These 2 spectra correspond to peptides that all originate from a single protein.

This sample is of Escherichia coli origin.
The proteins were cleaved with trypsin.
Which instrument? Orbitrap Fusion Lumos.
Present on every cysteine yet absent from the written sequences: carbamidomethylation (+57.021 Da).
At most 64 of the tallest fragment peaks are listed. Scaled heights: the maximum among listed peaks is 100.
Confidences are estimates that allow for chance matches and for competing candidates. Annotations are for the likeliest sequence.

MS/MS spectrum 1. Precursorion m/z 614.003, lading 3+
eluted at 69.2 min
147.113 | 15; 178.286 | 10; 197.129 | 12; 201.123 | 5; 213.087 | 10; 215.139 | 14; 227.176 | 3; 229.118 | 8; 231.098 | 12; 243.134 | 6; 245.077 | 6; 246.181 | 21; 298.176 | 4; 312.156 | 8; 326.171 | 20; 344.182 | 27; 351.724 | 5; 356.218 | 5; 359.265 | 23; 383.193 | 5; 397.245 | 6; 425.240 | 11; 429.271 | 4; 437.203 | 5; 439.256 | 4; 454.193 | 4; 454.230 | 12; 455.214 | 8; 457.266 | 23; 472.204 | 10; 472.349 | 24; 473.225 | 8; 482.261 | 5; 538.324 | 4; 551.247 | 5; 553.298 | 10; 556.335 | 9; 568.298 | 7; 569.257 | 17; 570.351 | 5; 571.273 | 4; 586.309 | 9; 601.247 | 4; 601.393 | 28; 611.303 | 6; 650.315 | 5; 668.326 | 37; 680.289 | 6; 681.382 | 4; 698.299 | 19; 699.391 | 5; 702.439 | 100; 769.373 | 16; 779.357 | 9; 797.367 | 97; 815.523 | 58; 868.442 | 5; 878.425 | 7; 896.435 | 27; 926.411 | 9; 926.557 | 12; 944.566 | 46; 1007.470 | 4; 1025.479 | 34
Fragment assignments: 702.44: y6, 797.37: b8, 815.52: y7, 944.57: y8, 668.33: b7, 1025.48: b10, 601.39: y5, 344.18: EIT internal, 896.44: b9, 472.35: y4, 457.27: ITEI internal, 359.27: y3, 246.18: y2, 326.17: PDI internal, 569.26: PDIGAD internal, 769.37: a8, 147.11: y1, 215.14: IT internal, 197.13: b2, 926.56: y8-H2O, 231.10: TE internal, 454.23: PDIGA internal, 425.24: b4, 213.09: PD internal, 553.30: b6, 779.36: b8-H2O, 312.16: b3, 229.12: DI internal, 473.23: EITE internal, 878.43: b9-H2O, 397.25: a4, 245.08: DE internal, 243.13: EI internal, 650.32: b7-H2O, 201.12: DI-CO internal, 482.26: b5, 868.44: a9, 383.19: PDIG internal, 351.72: y6^2+, 356.22: EIL internal, 1007.47: b10-H2O, 227.18: IL internal
Peptide candidates:
#1 VPDIGADEVEITEILVK 95%

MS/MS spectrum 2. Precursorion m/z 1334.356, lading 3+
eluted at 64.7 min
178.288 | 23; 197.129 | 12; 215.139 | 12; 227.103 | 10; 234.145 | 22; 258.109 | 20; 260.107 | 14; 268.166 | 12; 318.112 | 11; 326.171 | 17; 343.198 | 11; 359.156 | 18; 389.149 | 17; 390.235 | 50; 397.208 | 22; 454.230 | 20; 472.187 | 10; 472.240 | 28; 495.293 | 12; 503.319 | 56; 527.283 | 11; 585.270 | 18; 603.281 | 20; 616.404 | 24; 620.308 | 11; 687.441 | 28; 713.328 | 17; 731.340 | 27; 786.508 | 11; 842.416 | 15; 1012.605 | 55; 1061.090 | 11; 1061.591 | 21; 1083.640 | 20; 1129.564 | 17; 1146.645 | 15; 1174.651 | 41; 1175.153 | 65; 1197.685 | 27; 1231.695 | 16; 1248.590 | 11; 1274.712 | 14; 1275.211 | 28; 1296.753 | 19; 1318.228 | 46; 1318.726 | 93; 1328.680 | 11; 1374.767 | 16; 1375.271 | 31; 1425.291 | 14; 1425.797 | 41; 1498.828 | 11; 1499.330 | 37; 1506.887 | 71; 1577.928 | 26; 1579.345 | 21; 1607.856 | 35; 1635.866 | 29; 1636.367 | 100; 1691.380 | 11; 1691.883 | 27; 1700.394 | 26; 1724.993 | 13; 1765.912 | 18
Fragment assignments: 1636.37: y33^2+ M+1, 1318.73: y27^2+ M+1, 1506.89: y15, 1175.15: y24^2+ M+1, 503.32: y5, 1012.61: y10, 390.24: y4, 1318.23: y27^2+, 1425.80: y29^2+ M+1, 1174.65: y24^2+, 1499.33: y30^2+ M+1, 1375.27: y28^2+ M+1, 1635.87: y33^2+, 472.24: b5, 1275.21: y26^2+ M+1, 687.44: y7, 731.34: b7, 1691.88: y34-NH3^2+ M+1, 1197.69: y12, 1577.93: y16, 616.40: y6, 397.21: APEV internal, 234.15: y2, 1061.59: y21^2+ M+1, 258.11: AGE internal, 454.23: b5-H2O, 603.28: b6, 1083.64: y11, 1296.75: y13, 585.27: b6-H2O, 359.16: TAGE internal, 326.17: PEV internal, 389.15: EMQ internal, 713.33: b7-H2O, 1374.77: y28^2+, 260.11: MQ internal, 1425.29: y29^2+, 1274.71: y26^2+, 1724.99: y17, 215.14: b2, 495.29: PIVNA internal, 197.13: b2-H2O, 268.17: b3-H2O, 1691.38: y34-NH3^2+, 1328.68: parent-NH3^3+, 786.51: y8, 343.20: b4, 1498.83: y30^2+, 1061.09: y21^2+, 318.11: GEM internal, 227.10: PE internal
Peptide candidates:
#1 LTAGEMQGGCFTISSIGGLGTTHFAPIVNAPEVAILGVSK 99%

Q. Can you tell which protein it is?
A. Dihydrolipoyllysine-residue acetyltransferase component of pyruvate dehydrogenase complex (aceF, P06959).

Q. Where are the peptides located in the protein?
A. VPDIGADEVEITEILVK (7-23), LTAGEMQGGCFTISSIGGLGTTHFAPIVNAPEVAILGVSK (538-577).

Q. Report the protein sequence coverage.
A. The sequence coverage is 57 of 630 residues, equal to 9%.